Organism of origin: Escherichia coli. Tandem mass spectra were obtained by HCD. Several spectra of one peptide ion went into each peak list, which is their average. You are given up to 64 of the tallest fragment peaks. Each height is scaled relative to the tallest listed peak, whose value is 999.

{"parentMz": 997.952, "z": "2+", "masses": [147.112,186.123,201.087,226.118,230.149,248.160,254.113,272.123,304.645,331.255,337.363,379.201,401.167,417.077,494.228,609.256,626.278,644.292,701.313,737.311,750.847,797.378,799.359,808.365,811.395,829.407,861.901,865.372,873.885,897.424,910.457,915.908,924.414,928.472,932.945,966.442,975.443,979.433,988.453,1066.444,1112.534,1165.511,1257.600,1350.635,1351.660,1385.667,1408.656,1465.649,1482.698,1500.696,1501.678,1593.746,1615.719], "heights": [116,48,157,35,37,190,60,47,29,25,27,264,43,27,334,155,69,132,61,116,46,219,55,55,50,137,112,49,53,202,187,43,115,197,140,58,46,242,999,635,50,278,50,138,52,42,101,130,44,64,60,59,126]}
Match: EAAEKDK(cm)VSNQQDDMTK, 99%
Mods: carboxymethylation on K7; Formula: C79H131N23O35S; Calculated mass: 1993.8899 Da; From protein: Translation initiation factor IF-2 (infB, P0A705); Organism: Escherichia coli; Residues whose order the peaks leave open: E1-A2, K5-D6, S9-N10
Fragment ions: 147.112 = y1 | 201.087 = b2 | 230.149 = y2-H2O | 248.160 = y2 | 254.113 = b3-H2O | 272.123 = b3 | 379.201 = y3 | 401.167 = b4 | 494.228 = y4 | 609.256 = y5 | 626.278 = b6-H2O | 644.292 = b6 | 737.311 = y6 | 865.372 = y7 | 915.908 = b16-H2O^2 | 924.414 = y16-H2O^2 | 1066.444 = y9 | 1112.534 = b10-H2O | 1165.511 = y10 | 1501.678 = b13